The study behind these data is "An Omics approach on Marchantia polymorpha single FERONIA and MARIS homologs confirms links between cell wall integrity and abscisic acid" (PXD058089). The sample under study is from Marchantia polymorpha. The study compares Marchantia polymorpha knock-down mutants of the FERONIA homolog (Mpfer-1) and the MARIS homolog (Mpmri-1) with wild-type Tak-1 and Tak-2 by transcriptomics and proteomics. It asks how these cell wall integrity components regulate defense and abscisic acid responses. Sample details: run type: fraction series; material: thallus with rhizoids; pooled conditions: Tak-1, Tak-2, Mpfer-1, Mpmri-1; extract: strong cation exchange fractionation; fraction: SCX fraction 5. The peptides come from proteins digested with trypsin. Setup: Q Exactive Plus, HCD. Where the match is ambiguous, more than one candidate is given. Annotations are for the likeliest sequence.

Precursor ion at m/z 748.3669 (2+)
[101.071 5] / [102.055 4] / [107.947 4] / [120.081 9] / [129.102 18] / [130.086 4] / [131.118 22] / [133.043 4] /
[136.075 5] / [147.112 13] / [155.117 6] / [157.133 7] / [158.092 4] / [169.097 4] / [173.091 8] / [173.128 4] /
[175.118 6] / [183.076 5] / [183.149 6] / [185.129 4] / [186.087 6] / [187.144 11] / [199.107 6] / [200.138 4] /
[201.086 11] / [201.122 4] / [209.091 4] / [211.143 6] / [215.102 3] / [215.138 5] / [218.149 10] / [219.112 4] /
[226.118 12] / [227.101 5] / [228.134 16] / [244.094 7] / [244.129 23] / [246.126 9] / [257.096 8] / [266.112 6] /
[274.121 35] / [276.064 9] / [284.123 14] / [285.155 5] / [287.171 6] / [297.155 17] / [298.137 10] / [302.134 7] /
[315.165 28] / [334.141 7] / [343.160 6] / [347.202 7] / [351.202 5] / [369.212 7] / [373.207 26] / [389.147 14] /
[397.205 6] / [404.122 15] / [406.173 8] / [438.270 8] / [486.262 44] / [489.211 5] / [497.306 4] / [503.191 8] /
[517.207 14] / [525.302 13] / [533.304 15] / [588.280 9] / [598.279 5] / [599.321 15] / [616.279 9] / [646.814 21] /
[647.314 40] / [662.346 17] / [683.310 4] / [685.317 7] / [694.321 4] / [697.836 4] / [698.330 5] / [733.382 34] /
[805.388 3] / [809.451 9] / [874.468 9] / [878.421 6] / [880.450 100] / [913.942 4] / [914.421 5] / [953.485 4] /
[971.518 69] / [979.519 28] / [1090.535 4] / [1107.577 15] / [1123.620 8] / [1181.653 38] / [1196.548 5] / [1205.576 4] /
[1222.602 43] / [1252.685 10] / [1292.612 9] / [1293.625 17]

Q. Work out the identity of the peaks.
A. y1 +R = 175.118 | y3 +AT = 347.202 | y5 +SV = 533.304 | y6 +E = 662.346 | y7 +A = 733.382 | y8 +F = 880.450 | y9 +V = 979.519 | y10 +Q = 1107.577 | y11 +D = 1222.602 | b2 +LC[Carbamidomethyl] = 274.121 | b3 +D = 389.147 | b4 +Q = 517.207 | b5 +V = 616.279 | y1-NH3 = 158.092 | y11-NH3 = 1205.576 | y12-NH3++ = 683.310 | a2 = 246.126 | a4 = 489.211 | a5 = 588.280 | internal-DQV = 343.160 | internal-C[Carbamidomethyl]DQ = 404.122 | internal-C[Carbamidomethyl]DQV = 503.191 | imm(Q) = 101.071 | imm(E) = 102.055 | imm(F) = 120.081 | imm(C(cam)) = 133.043

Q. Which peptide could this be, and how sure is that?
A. LC[Carbamidomethyl]DQVFAESVATR (confidence 99%)
Apparently also in the isolation window: DKAPLPPGSFIPEK, charge 2, m/z 748.41; its peaks: y1 = 147.112 | b2 = 244.129 | b3 = 315.165 | y3 = 373.207 | b5 = 525.302 | y8 = 874.468 | y9 = 971.518 | y11 = 1181.653 | y12 = 1252.685